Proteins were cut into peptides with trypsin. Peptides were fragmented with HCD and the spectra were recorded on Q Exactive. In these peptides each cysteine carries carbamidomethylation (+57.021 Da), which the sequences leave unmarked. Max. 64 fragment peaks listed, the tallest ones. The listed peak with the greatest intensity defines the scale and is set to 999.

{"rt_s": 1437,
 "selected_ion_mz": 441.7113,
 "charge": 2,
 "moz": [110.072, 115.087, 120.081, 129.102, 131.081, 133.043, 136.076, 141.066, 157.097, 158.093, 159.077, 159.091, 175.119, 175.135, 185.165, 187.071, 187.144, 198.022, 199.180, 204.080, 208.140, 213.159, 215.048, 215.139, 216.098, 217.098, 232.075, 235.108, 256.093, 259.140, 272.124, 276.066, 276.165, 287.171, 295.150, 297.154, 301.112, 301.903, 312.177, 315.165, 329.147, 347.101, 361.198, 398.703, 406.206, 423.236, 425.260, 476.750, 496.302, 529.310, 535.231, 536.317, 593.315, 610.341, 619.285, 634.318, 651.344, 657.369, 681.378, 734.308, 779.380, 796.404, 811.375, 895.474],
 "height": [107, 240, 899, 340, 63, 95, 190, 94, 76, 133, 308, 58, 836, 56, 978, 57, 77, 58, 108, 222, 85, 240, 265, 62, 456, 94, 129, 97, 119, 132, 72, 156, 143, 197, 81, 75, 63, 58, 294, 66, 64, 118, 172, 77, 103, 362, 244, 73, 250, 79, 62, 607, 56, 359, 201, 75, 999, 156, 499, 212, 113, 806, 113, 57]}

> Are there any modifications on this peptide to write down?
None.

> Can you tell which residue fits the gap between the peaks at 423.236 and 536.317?
Spacing 113.081 -> leucine or isoleucine (L/I), residue mass 113.084.

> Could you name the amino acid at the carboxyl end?
R, that is, arginine.

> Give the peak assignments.
m/z 175.119: y1 +R
m/z 276.165: y2 +T
m/z 423.236: y3 +F
m/z 536.317: y4 +L
m/z 651.344: y5 +D
m/z 811.375: y6 +C
m/z 232.075: b2 +AC
m/z 347.101: b3 +D
m/z 158.093: y1-NH3
m/z 259.140: y2-NH3
m/z 406.206: y3-NH3
m/z 634.318: y5-NH3
m/z 204.080: a2
m/z 120.081: imm(F)
m/z 133.043: imm(C(cam))

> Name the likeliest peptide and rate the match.
ACDLFTR
Assignment confidence: 0.99

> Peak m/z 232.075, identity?
That peak, m/z 232.075, is b2: the first 2 residues (AC), charge 1+.

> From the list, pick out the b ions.
b2 and b3.

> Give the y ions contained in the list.
y1, y2, y3, y4, y5 and y6.

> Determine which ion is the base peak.
That's y5 at m/z 651.344, in other words the last 5 residues (DLFTR), charge 1+.